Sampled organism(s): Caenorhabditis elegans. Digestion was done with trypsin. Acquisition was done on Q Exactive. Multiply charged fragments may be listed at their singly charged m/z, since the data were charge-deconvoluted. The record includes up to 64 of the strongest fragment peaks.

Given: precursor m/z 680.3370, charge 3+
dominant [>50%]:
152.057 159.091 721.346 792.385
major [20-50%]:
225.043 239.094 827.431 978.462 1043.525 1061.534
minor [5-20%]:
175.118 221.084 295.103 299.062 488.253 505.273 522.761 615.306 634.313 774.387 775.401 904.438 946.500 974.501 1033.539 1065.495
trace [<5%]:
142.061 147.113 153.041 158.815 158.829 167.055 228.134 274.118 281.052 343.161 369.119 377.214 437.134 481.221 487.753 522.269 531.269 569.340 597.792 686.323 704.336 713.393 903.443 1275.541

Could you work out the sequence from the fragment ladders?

With a charge of 3+, the precursor at m/z 680.3370 amounts to 2037.989 Da as a neutral molecule.

From the C-terminus, the y series, with water plus one proton (19.018) as its origin:
y1 175.118: +156.100 = R
y3 377.214: +202.096 = a gap (could be A + M, or T + T, in either order)
y4 505.273: +128.059 = Q
y5 634.313: +129.040 = E
y6 721.346: +87.033 = S
y7 792.385: +71.039 = A
y8 978.462: +186.077 = W
y9 1065.495: +87.033 = S
Last y -> MH+ (whole peptide): 973.50 = residues not identified by this step

b fragments, read from the N-terminus, starting with one proton (1.007):
b? 569.340: +568.333 = residues not identified by this step
b? 713.393: +144.053 = a gap (could be G + S, in either order)
b? 827.431: +114.038 = N
b? 974.501: +147.070 = F
b? 1061.534: +87.033 = S

From these steps alone: [gap 568.333][gap 144.053]NFSWASEQ[gap 202.096]R.

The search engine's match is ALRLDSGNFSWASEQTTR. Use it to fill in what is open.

568.333: ALRLD, 568.333 by calculation
144.053: SG, 144.053 by calculation
202.096: TT, 202.095 by calculation
Whole peptide: calculated 2037.987 Da, measured 2037.989.

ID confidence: 99%
Marked peaks: 159.091 [immonium W] | 175.118 [y1+] | 274.118 [SW internal] | 377.214 [y3+] | 481.221 [y8-NH3++] | 487.753 [b9++] | 505.273 [y4+] | 522.269 [b10-H2O++] | 522.761 [b10-NH3++] | 531.269 [b10++] | 569.340 [b5+] | 615.306 [b11-H2O++] | 634.313 [y5+] | 713.393 [b7+] | 721.346 [y6+] | 792.385 [y7+] | 827.431 [b8+] | 974.501 [b9+] | 978.462 [y8+] | 1033.539 [a10+] | 1043.525 [b10-H2O+] | 1061.534 [b10+] | 1065.495 [y9+]